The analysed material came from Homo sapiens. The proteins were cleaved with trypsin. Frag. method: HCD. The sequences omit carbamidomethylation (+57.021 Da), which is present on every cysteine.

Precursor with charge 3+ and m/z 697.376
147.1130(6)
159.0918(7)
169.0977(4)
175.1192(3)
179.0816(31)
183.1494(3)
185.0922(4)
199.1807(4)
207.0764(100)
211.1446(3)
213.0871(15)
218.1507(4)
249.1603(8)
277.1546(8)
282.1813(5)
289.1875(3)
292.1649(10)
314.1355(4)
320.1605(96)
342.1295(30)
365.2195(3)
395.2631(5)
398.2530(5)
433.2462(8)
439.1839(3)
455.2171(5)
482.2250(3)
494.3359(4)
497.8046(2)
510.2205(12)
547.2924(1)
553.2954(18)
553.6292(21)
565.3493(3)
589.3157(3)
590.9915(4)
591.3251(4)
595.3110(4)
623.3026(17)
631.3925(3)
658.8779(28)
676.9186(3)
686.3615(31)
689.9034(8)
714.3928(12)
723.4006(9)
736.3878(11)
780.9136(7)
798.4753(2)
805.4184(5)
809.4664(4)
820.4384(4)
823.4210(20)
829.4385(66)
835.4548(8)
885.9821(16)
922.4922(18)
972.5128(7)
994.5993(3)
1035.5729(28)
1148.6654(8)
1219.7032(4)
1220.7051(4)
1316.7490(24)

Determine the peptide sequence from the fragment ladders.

Precursor m/z 697.376 at 3+ works out to 2089.106 Da neutral mass.

From the C-terminus, the y series, with water plus one proton (19.018) as its origin:
y1 147.1130: +128.0952 = K
y2 218.1507: +71.0377 = A
y3 289.1875: +71.0368 = A
y5 589.3157: +300.1282 = a gap that fits H + Y, or N + W (order open)
y6 686.3615: +97.0458 = P
y7 823.4210: +137.0595 = H
y8 922.4922: +99.0712 = V
y9 1035.5729: +113.0807 = L/I
y10 1148.6654: +113.0925 = L/I
y11 1219.7032: +71.0378 = A
y12 1316.7490: +97.0458 = P
Taking the last y ion from MH+ leaves 773.36 = a gap of unknown composition

Take a proton (1.007) as the start and read the b series from the N-terminus:
b1 207.0764: +206.0691 = Y with the terminal +43.01
b2 320.1605: +113.0841 = L/I
b3 433.2462: +113.0857 = L/I

Between the cleavages of b 433.2462 and y 1316.7490, by the precursor mass: 341.13 = a gap of unknown composition

Putting the steps together: (+43.01)-YLL[gap 341.13]PALLVHP[gap 300.1282]AAK. This is not a full sequence. I and L are not distinguished.

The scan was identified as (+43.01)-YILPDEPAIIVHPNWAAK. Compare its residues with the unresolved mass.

The gap of 341.13 is PDE, calculated 341.122.
The gap of 300.1282 is NW, calculated 300.122.
Its calculated mass is 2089.100 Da, and the precursor gives 2089.106.

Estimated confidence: secure
Explained peaks:
* 147.1130 = y1
* 218.1507 = y2
* 289.1875 = y3
* 589.3157 = y5
* 686.3615 = y6
* 823.4210 = y7
* 922.4922 = y8
* 1035.5729 = y9
* 1148.6654 = y10
* 1219.7032 = y11
* 1316.7490 = y12
* 658.8779 = y12++
* 723.4006 = y13++
* 780.9136 = y14++
* 829.4385 = y15++
* 553.2954 = y15+++
* 885.9821 = y16++
* 590.9915 = y16+++
* 207.0764 = b1
* 320.1605 = b2
* 433.2462 = b3
* 972.5128 = b17++
* 714.3928 = y13-H2O++
* 820.4384 = y15-H2O++
* 179.0816 = a1
* 292.1649 = a2
* 169.0977 = internal PA
* 183.1494 = internal LP-CO
* 185.0922 = internal PD-CO
* 211.1446 = internal LP
* 213.0871 = internal PD
* 282.1813 = internal PAI
* 342.1295 = internal PDE
* 395.2631 = internal PAII
* 439.1839 = internal PDEP
* 455.2171 = internal LPDE
* 494.3359 = internal PAIIV
* 510.2205 = internal PDEPA
* 623.3026 = internal PDEPAI
* 631.3925 = internal PAIIVH
* 159.0918 = Imm-W
* 553.6292 = y15+++ isotope
* 591.3251 = y16+++ isotope
* 1220.7051 = y11 isotope